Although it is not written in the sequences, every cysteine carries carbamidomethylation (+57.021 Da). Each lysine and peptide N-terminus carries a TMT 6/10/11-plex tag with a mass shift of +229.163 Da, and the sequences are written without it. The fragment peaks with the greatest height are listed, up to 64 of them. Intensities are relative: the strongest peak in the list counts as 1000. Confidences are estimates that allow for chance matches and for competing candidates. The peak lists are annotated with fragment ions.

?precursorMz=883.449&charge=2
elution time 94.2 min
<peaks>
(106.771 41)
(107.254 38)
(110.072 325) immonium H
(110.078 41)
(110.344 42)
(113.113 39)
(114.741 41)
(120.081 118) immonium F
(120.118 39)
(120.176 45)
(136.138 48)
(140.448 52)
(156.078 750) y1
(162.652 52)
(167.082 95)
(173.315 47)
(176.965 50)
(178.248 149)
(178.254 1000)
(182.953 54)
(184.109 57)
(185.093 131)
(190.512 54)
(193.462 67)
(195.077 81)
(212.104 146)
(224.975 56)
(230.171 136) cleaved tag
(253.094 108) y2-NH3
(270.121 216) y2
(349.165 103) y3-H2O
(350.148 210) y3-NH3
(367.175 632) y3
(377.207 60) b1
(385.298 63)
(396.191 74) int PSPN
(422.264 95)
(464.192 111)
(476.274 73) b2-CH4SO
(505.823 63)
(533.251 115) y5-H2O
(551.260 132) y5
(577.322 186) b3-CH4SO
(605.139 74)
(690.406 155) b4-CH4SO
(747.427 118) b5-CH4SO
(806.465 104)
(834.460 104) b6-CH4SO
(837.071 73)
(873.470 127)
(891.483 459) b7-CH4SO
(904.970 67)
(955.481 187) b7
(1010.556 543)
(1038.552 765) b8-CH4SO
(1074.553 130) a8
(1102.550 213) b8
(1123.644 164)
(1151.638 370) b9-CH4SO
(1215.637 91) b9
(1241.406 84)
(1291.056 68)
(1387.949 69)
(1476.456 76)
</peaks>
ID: M[+15.9949]YTLGSGFIPSPNH, probability 99%
Elemental formula: C77[13C]4H121N18[15N]O23S
Theoretical neutral mass: 1764.8708 Da
Intensity explained: 58%
Bond coverage: 7 of 13
Protein's organism: Desulfitobacterium hafniense
Measured neutral mass: 1764.883 Da
Termini: one end was not made by the enzyme

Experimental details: Biological source: Desulfitobacterium hafniense DCB-2. Proteolytic enzyme: trypsin. How were the spectra acquired? On Orbitrap Fusion Lumos, using HCD.